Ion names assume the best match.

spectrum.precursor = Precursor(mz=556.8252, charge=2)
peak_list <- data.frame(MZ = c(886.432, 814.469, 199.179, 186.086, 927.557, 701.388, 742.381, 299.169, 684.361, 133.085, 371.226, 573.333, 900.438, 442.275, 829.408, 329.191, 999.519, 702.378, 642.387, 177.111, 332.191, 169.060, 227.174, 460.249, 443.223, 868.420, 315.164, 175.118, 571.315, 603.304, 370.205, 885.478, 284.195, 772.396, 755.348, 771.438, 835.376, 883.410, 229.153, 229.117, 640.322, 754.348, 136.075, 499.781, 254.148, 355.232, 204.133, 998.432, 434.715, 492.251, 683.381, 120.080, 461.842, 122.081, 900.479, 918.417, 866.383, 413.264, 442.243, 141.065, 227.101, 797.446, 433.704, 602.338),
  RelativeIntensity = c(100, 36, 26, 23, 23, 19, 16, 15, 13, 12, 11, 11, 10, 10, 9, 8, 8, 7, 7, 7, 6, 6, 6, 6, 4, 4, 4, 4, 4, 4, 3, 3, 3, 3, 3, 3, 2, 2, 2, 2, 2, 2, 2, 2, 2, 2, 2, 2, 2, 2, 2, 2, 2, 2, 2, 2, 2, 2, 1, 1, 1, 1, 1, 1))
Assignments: b(2)-NH3 at 169.06; b(2) at 186.09; y(2) at 204.13; b(3) at 299.17; y(3)-NH3 at 315.16; y(3) at 332.19; internal QLL at 355.23; internal QIQ at 370.21; y(4)-NH3 at 443.22; y(4) at 460.25; y(5) at 573.33; y(6)-NH3 at 684.36; y(6) at 701.39; y(7)-NH3 at 797.45; y(7) at 814.47; y(8) at 927.56
Putative peptide: GQLLQIQQGK
Confidence: 0.99
Mods: none
Formula: C48H85N15O15
Calculated monoisotopic mass: 1111.6350 Da
Precursor error: +0.8 ppm
Intensity explained: 36%
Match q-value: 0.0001
Protein match: Phenylalanine--tRNA ligase alpha subunit, cytoplasmic (At4g39280, Q9T034)
Residues: 131-140
Organism: Arabidopsis thaliana
Neutral mass: 1111.636 Da
Residues whose order the peaks leave open: G1-Q2, G9-K10

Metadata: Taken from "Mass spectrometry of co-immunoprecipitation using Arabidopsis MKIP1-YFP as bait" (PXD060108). The sample under study is from Arabidopsis thaliana. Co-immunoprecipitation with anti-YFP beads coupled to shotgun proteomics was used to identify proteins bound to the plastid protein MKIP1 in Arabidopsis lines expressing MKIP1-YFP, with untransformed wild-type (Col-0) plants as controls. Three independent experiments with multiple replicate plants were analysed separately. Experimental condition: strain: Col-0; extract: anti-YFP co-immunoprecipitate. The peptides come from proteins digested with trypsin. Note that the instrument was Q Exactive. Where isotope peaks gave a fragment's charge, it was converted to its singly charged m/z.